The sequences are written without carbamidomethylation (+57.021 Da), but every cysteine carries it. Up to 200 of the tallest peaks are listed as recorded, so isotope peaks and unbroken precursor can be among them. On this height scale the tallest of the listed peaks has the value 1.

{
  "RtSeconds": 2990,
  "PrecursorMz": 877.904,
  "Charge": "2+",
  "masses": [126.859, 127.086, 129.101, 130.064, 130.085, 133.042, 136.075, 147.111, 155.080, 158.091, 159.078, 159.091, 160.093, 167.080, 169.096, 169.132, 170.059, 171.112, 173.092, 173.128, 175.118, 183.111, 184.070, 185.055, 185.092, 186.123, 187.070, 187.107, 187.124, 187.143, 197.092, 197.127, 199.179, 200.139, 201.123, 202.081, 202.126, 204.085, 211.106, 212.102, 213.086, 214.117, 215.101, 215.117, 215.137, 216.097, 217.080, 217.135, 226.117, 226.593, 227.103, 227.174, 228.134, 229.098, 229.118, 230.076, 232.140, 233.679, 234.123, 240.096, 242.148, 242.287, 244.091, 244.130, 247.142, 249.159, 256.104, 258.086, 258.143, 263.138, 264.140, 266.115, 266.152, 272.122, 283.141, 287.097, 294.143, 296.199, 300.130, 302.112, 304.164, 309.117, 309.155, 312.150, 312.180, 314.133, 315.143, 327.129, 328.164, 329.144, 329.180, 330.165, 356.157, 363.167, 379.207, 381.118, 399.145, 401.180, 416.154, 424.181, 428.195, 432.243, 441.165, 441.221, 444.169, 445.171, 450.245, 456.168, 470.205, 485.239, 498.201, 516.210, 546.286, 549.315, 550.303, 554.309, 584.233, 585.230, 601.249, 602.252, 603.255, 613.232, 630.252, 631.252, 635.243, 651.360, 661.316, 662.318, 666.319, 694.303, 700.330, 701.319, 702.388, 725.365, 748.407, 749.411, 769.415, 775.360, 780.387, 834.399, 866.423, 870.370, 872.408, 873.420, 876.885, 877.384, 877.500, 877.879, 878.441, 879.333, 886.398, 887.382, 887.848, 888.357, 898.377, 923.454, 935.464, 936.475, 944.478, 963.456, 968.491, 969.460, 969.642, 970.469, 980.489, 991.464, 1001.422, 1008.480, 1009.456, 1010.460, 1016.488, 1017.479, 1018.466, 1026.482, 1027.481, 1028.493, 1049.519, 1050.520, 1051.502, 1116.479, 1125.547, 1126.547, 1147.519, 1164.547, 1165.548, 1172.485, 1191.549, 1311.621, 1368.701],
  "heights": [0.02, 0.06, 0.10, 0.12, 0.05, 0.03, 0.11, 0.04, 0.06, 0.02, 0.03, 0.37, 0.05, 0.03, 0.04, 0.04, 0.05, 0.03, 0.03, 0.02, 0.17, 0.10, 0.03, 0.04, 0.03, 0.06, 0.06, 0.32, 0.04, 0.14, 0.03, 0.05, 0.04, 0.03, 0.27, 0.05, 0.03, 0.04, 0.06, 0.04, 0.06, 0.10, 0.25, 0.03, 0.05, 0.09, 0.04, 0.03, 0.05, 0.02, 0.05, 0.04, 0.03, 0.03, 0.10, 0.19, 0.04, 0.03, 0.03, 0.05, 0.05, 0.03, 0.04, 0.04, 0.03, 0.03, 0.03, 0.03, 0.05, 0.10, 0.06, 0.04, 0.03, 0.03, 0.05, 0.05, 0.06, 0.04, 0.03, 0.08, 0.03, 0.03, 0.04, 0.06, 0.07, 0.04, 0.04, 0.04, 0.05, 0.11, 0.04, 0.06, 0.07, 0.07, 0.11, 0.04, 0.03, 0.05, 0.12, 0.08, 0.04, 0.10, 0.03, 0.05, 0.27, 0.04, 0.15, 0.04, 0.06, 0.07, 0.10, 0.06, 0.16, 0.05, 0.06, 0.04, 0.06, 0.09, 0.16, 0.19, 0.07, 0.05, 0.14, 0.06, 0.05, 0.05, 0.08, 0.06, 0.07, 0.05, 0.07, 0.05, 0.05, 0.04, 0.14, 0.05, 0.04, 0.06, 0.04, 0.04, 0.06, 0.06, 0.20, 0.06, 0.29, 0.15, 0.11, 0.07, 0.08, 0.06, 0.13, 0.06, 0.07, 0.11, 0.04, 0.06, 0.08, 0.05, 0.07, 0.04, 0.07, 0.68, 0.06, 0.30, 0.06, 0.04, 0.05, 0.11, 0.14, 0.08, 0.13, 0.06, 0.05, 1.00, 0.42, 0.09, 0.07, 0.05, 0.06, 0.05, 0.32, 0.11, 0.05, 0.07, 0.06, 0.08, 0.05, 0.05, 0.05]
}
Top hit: DVNDWVGPPNDNGVT(+27.99)K
Confidence: fairly high, 90%
Monoisotopic mass: 1753.7907 Da
Matched intensity: 49%
Bond coverage: 12 of 15
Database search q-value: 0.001
Protein: Alpha-amylase 1A (AMY1A, P0DUB6)
Location: 368-383
Observed mass: 1753.793 Da
Residues whose order the peaks leave open: D1-V2, G13-T15
Peak identities:
147.111  y1 +K
432.243  y4 +GVT(+27.99)
546.286  y5 +N
661.316  y6 +D
775.360  y7 +N
872.408  y8 +P
969.460  y9 +P
485.239  y9++
1026.482  y10 +G
1125.547  y11 +V
1311.621  y12 +W
215.101  b2 +DV
329.144  b3 +N
444.169  b4 +D
630.252  b5 +W
129.101  y1-H2O
130.085  y1-NH3
258.143  y2-H2O
428.195  y8-NH3++
1008.480  y10-H2O
1009.456  y10-NH3
197.092  b2-H2O
613.232  b5-NH3
187.107  a2
602.252  a5
127.086  int(GP-CO)
155.080  int(GP)
186.123  int(VN-CO)
201.123  int(VT(+27.99)-CO)
202.081  int(ND-CO)
211.106  int(VT(+27.99)-H2O)
212.102  int(PN)
214.117  int(VN)
229.118  int(VT(+27.99))
230.076  int(ND)
287.097  int(DNG)
302.112  int(DW)
309.155  int(PPN)
327.129  int(PND)
401.180  int(DWV)
416.154  int(NDW)
424.181  int(PPND)
159.091  immonium W
160.093  immonium W isotope
202.126  int(VT(+27.99)-CO) isotope
445.171  b4 isotope
603.255  a5 isotope
631.252  b5 isotope
662.318  y6 isotope
970.469  y9 isotope
1010.460  y10-NH3 isotope
1027.481  y10 isotope
1028.493  y10 2nd isotope
1126.547  y11 isotope

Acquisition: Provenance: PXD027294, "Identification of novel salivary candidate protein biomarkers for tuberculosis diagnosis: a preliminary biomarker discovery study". The biological material was derived from Homo sapiens. Experimental condition: material: saliva. The enzyme used for digestion was trypsin. Instrument = Q Exactive; fragmentation = HCD.